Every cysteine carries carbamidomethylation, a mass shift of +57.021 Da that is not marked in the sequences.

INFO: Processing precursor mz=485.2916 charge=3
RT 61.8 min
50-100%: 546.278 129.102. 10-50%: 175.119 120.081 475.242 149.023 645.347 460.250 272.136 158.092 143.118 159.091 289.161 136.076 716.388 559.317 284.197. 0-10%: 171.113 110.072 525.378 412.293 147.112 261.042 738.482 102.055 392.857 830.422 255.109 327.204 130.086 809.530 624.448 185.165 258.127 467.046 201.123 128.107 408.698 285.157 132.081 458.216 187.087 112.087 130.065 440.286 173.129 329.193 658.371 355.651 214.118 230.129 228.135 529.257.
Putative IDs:
#1 LKGLLVNAVAWNR 98%
Mods: none; Chemical formula: C67H112N20O16; Theoretical neutral mass: 1452.8565 Da; Error: -2.4 ppm; Share of listed intensity explained: 58%; Cleavages seen: 9 of 12; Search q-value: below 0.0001; Precursor neutral mass: 1452.853 Da
Fragment assignments:
112.09	R-NH3 immonium
143.12	int. GL-CO
158.09	y1-NH3
159.09	W immonium
171.11	int. GL
175.12	y1
214.12	int. VN
272.14	y2-NH3
284.20	int. GLL
285.16	int. VNA
289.16	y2
327.20	int. LVN
412.29	b4
440.29	int. LLVN
458.22	y3-NH3
475.24	y3
525.38	b5
529.26	y4-NH3
546.28	y4
624.45	b6
645.35	y5
716.39	y6
738.48	b7
809.53	b8
830.42	y7

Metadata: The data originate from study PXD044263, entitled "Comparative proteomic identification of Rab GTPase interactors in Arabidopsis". Organism: Arabidopsis thaliana. Sample conditions: strain: Col-0; material: roots; treatment: naphthyl acetic acid; dose: 5 µM; time: 3 days after treatment (17 days growth); medium: 0.3x Murashige and Skoog, 1% sucrose, liquid; extract: anti-GFP co-immunoprecipitation of crosslinked microsomes. Cleaved with trypsin. MS used: Q Exactive.